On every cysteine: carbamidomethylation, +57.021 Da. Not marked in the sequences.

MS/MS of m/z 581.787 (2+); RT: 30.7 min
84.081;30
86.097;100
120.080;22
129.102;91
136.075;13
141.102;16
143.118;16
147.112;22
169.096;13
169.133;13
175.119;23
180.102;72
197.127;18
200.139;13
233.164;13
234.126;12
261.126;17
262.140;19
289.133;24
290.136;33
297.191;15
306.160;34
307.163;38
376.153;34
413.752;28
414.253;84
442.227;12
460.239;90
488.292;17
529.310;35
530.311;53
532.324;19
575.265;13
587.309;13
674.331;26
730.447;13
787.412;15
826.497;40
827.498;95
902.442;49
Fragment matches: {"147.112": "y1", "262.140": "y2", "460.239": "y4", "575.265": "y5", "674.331": "y6", "787.412": "y7", "902.442": "y8", "261.126": "b2", "376.153": "b3", "129.102": "y1-H2O", "442.227": "y4-H2O", "197.127": "b2-CH4SO", "84.081": "imm. K-NH3", "86.097": "imm. L/I"}
Suggested sequence: LM[+15.9949]DIVDPTDK (prob. 0.99)
Mods: oxidation on M2
Elemental formula: C49H83N11O19S
Monoisotopic mass: 1161.5587 Da
Share of listed intensity explained: 41%
Cleavages seen: 7 of 9
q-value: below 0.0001
Residues whose order the peaks leave open: L1-M2, P7-T8

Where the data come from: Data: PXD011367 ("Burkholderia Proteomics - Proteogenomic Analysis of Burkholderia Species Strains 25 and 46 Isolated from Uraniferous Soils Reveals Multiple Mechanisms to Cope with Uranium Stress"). Sample source (organism): Burkholderia sp. H5.7(2011). Digestion: trypsin. Instrument of acquisition: Q Exactive.